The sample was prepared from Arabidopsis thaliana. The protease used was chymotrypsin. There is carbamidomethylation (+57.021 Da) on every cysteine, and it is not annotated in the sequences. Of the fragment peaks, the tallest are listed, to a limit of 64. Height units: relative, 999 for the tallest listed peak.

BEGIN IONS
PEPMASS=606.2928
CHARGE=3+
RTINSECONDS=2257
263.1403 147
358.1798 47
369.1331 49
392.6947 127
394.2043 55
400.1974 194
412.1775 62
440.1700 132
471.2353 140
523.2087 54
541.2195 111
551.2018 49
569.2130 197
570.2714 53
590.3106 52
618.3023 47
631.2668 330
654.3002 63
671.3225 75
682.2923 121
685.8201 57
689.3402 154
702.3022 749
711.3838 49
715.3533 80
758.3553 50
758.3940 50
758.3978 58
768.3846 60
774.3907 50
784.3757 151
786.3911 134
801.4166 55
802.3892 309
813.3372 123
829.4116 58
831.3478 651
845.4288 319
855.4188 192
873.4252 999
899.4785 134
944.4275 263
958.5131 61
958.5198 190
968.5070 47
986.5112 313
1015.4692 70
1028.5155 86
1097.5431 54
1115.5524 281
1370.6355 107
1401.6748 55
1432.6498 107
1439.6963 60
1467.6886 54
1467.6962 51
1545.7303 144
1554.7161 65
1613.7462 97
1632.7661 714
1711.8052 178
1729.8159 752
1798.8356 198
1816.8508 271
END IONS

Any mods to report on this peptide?
No, none.

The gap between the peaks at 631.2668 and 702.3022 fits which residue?
The spacing of 71.0354 matches alanine (A), whose residue mass is 71.0371.

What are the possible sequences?
#1 SPSLRCTALEACAHPF - high

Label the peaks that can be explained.
263.14 [y2]; 369.13 [internal CAH]; 392.69 [b7-H2O++]; 400.20 [y3]; 440.17 [internal ACAH]; 471.24 [y4]; 631.27 [y5]; 702.30 [y6]; 715.35 [internal PSLRCT]; 774.39 [a7]; 784.38 [b7-H2O]; 802.39 [b7]; 813.34 [y7-H2O]; 831.35 [y7]; 845.43 [a8]; 855.42 [b8-H2O]; 873.43 [b8]; 944.43 [y8]; 958.51 [a9]; 968.51 [b9-H2O]; 986.51 [b9]; 1015.47 [y9]; 1097.54 [b10-H2O]; 1115.55 [b10]; 1432.65 [y12]; 1545.73 [y13]; 1554.72 [b14]; 1632.77 [y14]; 1711.81 [y15-H2O]; 1729.82 [y15]; 1816.85 [prec]

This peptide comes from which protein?
Shaggy-related protein kinase zeta (ASK6, Q39010), residues 340 to 355 (shared; other genes: 7).

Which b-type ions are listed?
b7, b8, b9, b10 and b14.